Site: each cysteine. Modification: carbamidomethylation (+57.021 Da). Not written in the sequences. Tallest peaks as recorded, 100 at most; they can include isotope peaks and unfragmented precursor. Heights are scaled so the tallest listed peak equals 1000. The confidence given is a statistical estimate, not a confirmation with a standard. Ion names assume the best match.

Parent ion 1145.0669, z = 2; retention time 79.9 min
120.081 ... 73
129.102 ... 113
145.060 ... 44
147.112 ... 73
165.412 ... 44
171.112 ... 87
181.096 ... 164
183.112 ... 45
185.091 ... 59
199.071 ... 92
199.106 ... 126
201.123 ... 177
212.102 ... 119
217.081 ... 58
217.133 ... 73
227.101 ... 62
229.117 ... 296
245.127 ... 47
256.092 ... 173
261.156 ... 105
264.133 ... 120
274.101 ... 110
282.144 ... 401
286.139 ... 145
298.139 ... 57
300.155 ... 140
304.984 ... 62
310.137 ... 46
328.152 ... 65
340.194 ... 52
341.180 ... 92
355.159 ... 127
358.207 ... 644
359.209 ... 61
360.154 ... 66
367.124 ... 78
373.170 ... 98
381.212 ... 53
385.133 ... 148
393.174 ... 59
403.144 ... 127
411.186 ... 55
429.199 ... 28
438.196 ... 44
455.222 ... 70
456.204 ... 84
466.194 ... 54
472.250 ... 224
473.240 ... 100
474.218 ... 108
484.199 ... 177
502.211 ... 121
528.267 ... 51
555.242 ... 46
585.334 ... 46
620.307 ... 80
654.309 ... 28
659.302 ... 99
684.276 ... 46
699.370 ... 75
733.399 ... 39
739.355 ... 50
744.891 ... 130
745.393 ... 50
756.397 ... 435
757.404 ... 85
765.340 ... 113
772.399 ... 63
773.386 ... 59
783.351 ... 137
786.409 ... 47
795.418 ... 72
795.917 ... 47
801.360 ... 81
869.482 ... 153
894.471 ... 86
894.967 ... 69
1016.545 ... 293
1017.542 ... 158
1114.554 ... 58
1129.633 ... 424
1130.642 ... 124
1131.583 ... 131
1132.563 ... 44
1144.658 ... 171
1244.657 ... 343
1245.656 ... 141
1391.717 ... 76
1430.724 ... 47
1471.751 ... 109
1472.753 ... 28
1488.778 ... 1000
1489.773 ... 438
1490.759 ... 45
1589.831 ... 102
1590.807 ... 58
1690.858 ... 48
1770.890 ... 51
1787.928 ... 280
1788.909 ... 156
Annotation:
147.112: y1 +K
261.156: y2 +N
358.207: y3 +P
472.250: y4 +N
585.334: y5 +L
699.370: y6 +N
756.397: y7 +G
869.482: y8 +I
1016.545: y9 +F
1129.633: y10 +L
1244.657: y11 +N(deam)
1391.717: y12 +F
1488.778: y13 +P
744.891: y13²⁺
1589.831: y14 +T
795.418: y14²⁺
1690.858: y15 +T
1787.928: y16 +P
894.471: y16²⁺
229.117: b2 +VE
286.139: b3 +G
373.170: b4 +S
502.211: b5 +E
801.360: b8 +PTT
129.102: y1-H2O
340.194: y3-H2O
341.180: y3-NH3
455.222: y4-NH3
1471.751: y13-NH3
786.409: y14-H2O²⁺
1770.890: y16-NH3
355.159: b4-H2O
484.199: b5-H2O
783.351: b8-H2O
201.123: a2
474.218: a5
145.060: int. GS
171.112: int. IG
181.096: int. PT-H2O
199.071: int. SE-H2O
199.106: int. PT
212.102: int. NP
217.081: int. SE
217.133: int. PF-CO
227.101: int. EP
245.127: int. PF
256.092: int. EGS-H2O
274.101: int. EGS
282.144: int. PTT-H2O
300.155: int. PTT
360.154: int. PFN(deam)
403.144: int. EGSE
429.199: int. EPTT
473.240: int. PFN(deam)L
620.307: int. PFN(deam)LF
659.302: int. PTTPFN(deam)
120.081: imm F
359.209: y3 M+1
745.393: y13²⁺ M+1
757.404: y7 M+1
795.917: y14²⁺ M+1
894.967: y16²⁺ M+1
1017.542: y9 M+1
1130.642: y10 M+1
1245.656: y11 M+1
1472.753: y13-NH3 M+1
1489.773: y13 M+1
Peptide candidates:
  VEGSEPTTPFN(deam)LFIGNLNPNK	very strong, 99%
Modified residues: deamidation on N11; Elemental formula: C103H157N25O34; Share of listed intensity explained: 82%; Cleavages seen: 19 of 20; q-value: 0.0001; Source protein: Nucleolin (Ncl, P09405); Residues: 300-320; Taxon: Mus musculus; Neutral mass: 2288.119 Da; Residues whose order the peaks leave open: V1-E2

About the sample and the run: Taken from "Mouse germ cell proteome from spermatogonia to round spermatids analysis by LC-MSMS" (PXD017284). Sample source (organism): Mus musculus. Conditions of this sample: material: male germ cells; fraction: fraction 2. Proteins were digested with trypsin. Precursors were fragmented using HCD; instrument: Q Exactive HF.